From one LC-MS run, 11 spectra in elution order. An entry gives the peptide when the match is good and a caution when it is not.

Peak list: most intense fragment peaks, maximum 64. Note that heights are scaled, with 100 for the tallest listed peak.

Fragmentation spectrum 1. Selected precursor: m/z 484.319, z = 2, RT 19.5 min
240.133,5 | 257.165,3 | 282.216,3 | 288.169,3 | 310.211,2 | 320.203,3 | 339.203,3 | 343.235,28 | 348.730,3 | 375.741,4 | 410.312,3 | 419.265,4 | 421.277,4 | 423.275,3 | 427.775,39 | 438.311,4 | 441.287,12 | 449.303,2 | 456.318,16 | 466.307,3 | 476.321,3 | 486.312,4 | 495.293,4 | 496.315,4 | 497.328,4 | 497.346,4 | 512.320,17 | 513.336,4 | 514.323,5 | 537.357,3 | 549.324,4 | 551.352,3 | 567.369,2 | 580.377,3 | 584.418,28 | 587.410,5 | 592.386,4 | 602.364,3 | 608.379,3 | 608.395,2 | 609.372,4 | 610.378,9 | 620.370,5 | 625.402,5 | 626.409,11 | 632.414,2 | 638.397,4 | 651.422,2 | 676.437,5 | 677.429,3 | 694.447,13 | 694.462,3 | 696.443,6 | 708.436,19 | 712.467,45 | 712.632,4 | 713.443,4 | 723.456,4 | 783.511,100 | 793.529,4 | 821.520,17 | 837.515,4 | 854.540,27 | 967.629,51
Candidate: LAAQKLPVK
Estimated confidence: 99%
Next best: none
Modified residues: none
Matched intensity: 65%
Source protein: Large ribosomal subunit protein uL16 (rplP, A5FMZ3)
Precursor neutral mass: 966.623 Da
Ions assigned:
ion	m/z
y3 +PVK	343.235
y4 +L	456.318
y5 +K	584.418
y6 +Q	712.467
y7 +A	783.511
y8 +A	854.540
y8^2	427.775
b5	512.320
b6 +L	625.402
b8 +PV	821.520
y8-NH3	837.515
y8-NH3^2	419.265
b5-NH3	495.293
b6-NH3	608.379
a8	793.529
prec	967.629
int(LPV)	310.211

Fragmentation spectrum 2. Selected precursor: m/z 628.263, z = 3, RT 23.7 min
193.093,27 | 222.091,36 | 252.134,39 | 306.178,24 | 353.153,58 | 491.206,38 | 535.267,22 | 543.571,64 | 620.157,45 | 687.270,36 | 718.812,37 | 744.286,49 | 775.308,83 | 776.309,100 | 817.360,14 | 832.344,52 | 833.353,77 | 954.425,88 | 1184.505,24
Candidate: GYIDSYDDHDNENTPK
Estimated confidence: 90%
Next best: none
Modified residues: none
Matched intensity: 26%
Source protein: Uncharacterized protein (Fjoh_1765, A5FJ27)
Precursor neutral mass: 1881.767 Da
Ions assigned:
ion	m/z
y7	817.360
y8 +H	954.425
y10 +DD	1184.505
y13^2 +DSY	775.308
a3	306.178

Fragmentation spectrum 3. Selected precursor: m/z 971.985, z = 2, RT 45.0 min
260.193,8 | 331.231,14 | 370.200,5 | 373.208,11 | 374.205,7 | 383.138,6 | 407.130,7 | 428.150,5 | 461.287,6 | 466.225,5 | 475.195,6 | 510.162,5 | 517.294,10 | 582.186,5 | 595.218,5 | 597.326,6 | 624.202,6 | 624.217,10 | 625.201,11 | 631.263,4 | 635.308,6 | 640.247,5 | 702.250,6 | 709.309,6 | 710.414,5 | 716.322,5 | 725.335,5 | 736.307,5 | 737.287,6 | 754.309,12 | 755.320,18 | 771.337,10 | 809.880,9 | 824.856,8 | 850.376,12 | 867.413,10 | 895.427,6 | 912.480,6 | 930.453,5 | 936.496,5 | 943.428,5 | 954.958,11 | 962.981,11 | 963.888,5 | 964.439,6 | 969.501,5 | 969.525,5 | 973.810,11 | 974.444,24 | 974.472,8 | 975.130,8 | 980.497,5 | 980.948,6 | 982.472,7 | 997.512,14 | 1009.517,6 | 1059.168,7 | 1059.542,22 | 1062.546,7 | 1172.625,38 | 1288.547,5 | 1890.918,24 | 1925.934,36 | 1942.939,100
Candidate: GNSNNGNILINSNNGEALK
Estimated confidence: 90%
Next best: none
Modified residues: none
Matched intensity: 24%
Source protein: Transcriptional regulator, XRE family (Fjoh_4208, A5FC55)
Precursor neutral mass: 1941.955 Da
Ions assigned:
ion	m/z
y2 +LK	260.193
y3 +A	331.231
y5 +GE	517.294
y10	1059.542
y11 +L	1172.625
b8	771.337
b10 +LI	997.512
b7-H2O	640.247
b8-NH3	754.309
b9-NH3	867.413
b10-NH3	980.497
prec-H2O^2	962.981

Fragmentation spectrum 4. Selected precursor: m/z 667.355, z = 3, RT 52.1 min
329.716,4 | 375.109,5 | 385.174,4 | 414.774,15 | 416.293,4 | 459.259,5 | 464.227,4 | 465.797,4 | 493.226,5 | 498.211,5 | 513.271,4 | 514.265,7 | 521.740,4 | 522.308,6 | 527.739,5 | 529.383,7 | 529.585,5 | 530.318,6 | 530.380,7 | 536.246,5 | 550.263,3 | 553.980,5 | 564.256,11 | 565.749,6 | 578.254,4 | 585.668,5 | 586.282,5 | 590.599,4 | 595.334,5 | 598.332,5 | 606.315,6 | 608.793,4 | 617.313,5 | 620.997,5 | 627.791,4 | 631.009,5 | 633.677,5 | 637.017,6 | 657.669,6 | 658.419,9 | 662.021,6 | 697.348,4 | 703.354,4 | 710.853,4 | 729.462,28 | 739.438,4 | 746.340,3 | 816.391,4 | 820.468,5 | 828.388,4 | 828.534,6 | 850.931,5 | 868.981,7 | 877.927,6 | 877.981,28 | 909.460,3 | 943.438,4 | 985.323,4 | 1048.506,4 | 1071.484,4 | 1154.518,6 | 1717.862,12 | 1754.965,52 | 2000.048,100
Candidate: NMPKEVQDETVAEIIRK
Estimated confidence: 90%
Next best: none
Modified residues: none
Matched intensity: 56%
Source protein: Calcineurin-like phosphoesterase (SAMN05444388_102505, A0A1M5JGP1)
Precursor neutral mass: 1999.043 Da
Ions assigned:
ion	m/z
y3 +IRK	416.293
y4 +I	529.383
y5 +E	658.419
y5^2	329.716
y6 +A	729.462
y7 +V	828.534
y7^2	414.774
y15	1754.965
y15^2	877.981
b9	1071.484
b9^2	536.246
y14-H2O^2	820.468
y15-H2O^2	868.981
b9-NH3^2	527.739
b10-H2O	1154.518
b10-NH3^2	578.254
b11-NH3^2	627.791
prec	2000.048
int(PKEVQD)	697.348

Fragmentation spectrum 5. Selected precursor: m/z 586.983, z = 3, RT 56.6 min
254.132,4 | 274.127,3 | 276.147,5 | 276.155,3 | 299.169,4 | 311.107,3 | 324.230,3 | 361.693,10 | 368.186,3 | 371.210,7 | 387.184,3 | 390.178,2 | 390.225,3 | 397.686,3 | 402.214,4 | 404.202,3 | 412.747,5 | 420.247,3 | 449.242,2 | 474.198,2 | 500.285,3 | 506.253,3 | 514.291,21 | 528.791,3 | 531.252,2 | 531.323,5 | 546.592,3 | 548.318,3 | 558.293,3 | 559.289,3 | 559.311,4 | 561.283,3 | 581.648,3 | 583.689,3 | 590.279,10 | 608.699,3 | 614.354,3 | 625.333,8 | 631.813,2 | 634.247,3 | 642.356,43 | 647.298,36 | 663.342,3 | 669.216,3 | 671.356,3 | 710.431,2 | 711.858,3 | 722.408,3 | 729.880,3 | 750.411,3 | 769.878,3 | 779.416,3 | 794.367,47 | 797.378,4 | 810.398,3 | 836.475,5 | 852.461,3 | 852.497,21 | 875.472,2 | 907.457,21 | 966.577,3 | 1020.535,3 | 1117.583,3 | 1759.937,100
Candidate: KNTGLQPLIFGGEQEK
Estimated confidence: 99%
Next best: none
Modified residues: none
Matched intensity: 50%
Source protein: cysteine desulfurase (Fjoh_2511, A5FGX3)
Precursor neutral mass: 1757.927 Da
Ions assigned:
ion	m/z
y2 +EK	276.155
y5 +GEQ	590.279
y6 +G	647.298
y7 +F	794.367
y7^2	397.686
y8 +I	907.457
y9 +L	1020.535
y10 +P	1117.583
y10^2	559.289
b5	514.291
b6 +Q	642.356
b8 +PL	852.497
y3-NH3	387.184
y12-NH3^2	671.356
b6-NH3	625.333
b7-NH3^2	361.693
b10-NH3^2	548.318
int(GLQ)	299.169
int(PLI)	324.230

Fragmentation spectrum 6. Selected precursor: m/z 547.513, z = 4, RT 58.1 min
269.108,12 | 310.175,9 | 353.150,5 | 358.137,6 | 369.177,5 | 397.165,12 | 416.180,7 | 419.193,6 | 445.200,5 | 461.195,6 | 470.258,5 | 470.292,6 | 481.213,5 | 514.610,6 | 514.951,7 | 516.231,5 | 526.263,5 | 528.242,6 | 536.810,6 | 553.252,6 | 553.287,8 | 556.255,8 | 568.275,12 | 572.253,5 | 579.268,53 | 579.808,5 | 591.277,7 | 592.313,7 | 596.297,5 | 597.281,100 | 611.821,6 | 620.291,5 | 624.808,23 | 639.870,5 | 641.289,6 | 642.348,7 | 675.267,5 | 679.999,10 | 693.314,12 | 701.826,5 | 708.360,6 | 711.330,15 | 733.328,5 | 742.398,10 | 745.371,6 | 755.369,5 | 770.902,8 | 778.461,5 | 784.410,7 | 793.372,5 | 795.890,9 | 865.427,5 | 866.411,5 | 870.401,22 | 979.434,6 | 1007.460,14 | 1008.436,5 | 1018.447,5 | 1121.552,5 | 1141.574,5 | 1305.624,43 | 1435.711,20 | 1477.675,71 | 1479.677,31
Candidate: MHGAVTLGDGGALHDVTNMYK
Estimated confidence: 99%
Next best: none
Modified residues: none
Matched intensity: 51%
Source protein: Aminopeptidase (SAMN05444388_101787, A0A1M6Q3V5)
Precursor neutral mass: 2186.023 Da
Ions assigned:
ion	m/z
y2 +YK	310.175
y6	755.369
y7 +D	870.401
y8 +H	1007.460
y10^2 +AL	596.297
y11^2 +G	624.808
y12 +G	1305.624
y14 +GD	1477.675
y15^2 +L	795.890
b2 +MH	269.108
b4 +GA	397.165
b6 +VT	597.281
y13-H2O^2	701.826
b6-H2O	579.268

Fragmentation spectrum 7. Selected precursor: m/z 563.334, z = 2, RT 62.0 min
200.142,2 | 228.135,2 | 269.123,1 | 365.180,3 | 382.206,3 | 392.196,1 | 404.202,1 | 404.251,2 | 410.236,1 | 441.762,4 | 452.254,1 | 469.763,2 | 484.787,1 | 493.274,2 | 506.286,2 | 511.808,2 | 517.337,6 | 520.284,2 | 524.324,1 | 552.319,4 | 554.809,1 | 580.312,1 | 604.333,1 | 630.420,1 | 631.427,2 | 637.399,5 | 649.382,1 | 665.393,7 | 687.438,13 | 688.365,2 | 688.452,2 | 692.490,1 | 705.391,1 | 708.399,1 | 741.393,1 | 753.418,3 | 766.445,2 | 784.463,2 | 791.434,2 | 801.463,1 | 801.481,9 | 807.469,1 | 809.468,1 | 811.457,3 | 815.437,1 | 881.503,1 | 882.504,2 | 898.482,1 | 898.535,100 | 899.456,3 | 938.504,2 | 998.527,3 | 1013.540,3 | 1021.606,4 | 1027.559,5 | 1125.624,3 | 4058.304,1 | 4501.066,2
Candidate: LNPNGLKELK
Estimated confidence: 60%
Next best: LNNPGLKELK [15%]
Precursor neutral mass: 1124.653 Da
Ions assigned (first sequence):
ion	m/z
y4	517.337
y5 +L	630.420
y6 +G	687.438
y7 +N	801.481
y8 +P	898.535
b2 +LN	228.135
y7-NH3	784.463
y8-NH3	881.503
a2	200.142
int(PNG)	269.123
int(PNGL)	382.206

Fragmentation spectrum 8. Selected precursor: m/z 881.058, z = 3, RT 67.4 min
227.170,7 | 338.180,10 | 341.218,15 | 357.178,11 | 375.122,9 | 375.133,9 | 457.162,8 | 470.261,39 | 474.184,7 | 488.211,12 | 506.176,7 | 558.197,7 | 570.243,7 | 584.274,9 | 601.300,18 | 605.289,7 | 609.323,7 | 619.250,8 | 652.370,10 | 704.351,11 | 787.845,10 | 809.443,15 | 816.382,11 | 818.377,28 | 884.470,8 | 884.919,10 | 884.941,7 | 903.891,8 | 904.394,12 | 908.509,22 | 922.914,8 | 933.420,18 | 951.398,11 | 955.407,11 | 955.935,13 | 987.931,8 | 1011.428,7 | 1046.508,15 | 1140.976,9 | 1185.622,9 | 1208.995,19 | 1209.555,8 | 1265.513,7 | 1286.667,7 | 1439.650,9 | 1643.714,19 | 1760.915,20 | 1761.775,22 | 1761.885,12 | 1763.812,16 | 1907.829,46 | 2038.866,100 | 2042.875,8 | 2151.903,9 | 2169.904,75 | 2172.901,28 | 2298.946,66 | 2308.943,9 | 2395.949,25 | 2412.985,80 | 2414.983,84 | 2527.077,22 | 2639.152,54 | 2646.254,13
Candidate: VLNEM[Oxidation]MTYADTM[Oxidation]YINTNEHYR
Estimated confidence: 60%
Next best: VLNEMM[Oxidation]TYADTM[Oxidation]YINTNEHYR [30%]
Source protein: Xaa-Pro aminopeptidase (BKM63_04625, A0A1J7CPI7)
Precursor neutral mass: 2640.152 Da
Ions assigned (first sequence):
ion	m/z
y2 +YR	338.180
y7	933.420
y8 +I	1046.508
y9 +Y	1209.555
y9^2	605.289
y13	1643.714
y14^2 +Y	903.891
y15 +T	1907.829
y16 +M	2038.866
y11-H2O	1439.650
y16-NH3^2	1011.428
int(LNE)	357.178
y14^2 iso1	904.394
Another precursor seems to contribute: TENETNYVSAYIDLK, charge 2, m/z 880.42; its peaks: b4 474.184, y7 809.443, y8 908.509, y10 1185.622, y11 1286.667

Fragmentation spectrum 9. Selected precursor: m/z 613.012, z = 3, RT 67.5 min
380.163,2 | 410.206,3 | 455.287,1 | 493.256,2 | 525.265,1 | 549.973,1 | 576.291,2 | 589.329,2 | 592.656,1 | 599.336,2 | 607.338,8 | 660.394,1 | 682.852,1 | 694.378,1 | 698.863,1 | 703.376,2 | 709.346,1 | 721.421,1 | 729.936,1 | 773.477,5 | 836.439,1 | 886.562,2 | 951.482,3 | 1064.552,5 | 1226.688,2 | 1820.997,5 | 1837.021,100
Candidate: HNQLTNKDILDILATK
Estimated confidence: 90%
Next best: none
Modified residues: none
Matched intensity: 88%
Precursor neutral mass: 1836.014 Da
Ions assigned:
ion	m/z
y6	660.394
y7 +L	773.477
y8 +I	886.562
b3 +HNQ	380.163
b4 +L	493.256
b7 +TNK	836.439
b9 +DI	1064.552
b10^2 +L	589.329
b12^2 +DI	703.376
y11-NH3	1226.688
b5-H2O	576.291
b7-NH3^2	410.206
b12-H2O^2	694.378
prec-NH3^3	607.338
prec	1837.021
int(ILDI)	455.287

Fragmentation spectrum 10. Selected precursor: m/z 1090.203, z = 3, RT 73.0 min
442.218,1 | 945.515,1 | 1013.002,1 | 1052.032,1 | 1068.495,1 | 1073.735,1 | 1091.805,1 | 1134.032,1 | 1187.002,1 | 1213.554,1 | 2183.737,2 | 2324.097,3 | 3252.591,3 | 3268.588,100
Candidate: IAHTFYLVGDAGNADEEQAQQTLELLHER
Estimated confidence: 60%
Next best: none
Precursor neutral mass: 3267.587 Da
Ions assigned:
ion	m/z
y20^2	1134.032
y21 +G	2324.097
b8	945.515
prec	3268.588

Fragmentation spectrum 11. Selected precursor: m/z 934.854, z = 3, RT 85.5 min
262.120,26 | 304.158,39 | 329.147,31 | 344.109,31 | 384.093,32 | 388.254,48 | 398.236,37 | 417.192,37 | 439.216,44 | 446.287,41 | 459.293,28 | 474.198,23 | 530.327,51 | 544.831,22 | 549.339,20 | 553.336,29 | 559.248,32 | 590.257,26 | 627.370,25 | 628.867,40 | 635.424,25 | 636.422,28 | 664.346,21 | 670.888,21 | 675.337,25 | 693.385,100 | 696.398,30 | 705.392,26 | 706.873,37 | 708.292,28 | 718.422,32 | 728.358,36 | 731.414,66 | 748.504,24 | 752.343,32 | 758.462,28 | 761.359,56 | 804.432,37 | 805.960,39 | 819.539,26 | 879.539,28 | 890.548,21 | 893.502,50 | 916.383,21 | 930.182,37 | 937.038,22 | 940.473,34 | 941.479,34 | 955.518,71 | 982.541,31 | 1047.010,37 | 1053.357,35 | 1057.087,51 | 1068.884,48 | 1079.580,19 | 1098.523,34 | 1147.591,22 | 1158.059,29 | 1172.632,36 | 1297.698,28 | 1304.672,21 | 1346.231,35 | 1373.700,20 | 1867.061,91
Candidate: IPPLTIIAATNFSSIANNAVTYAAGLAK
Estimated confidence: 90%
Next best: none
Modified residues: none
Matched intensity: 16%
Source protein: Nucleotide-binding universal stress protein, UspA family (SAMN05444388_104354, A0A1M5MY90)
Precursor neutral mass: 2801.540 Da
Ions assigned:
ion	m/z
y4	388.254
y5 +A	459.293
y6 +A	530.327
y7 +Y	693.385
y9 +VT	893.502
b6	635.424
b7 +I	748.504
b8 +A	819.539

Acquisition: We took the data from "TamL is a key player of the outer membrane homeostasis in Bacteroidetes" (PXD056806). The origin of the sample is Flavobacterium johnsoniae. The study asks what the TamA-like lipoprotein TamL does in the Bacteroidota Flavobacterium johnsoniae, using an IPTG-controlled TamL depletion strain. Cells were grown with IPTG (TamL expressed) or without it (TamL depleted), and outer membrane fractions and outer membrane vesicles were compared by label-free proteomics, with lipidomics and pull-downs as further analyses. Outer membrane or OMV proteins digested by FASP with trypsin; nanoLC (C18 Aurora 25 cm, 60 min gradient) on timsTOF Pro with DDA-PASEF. The sample: medium: CYE medium. For digestion, trypsin was used. What were the spectra measured on? timsTOF Pro.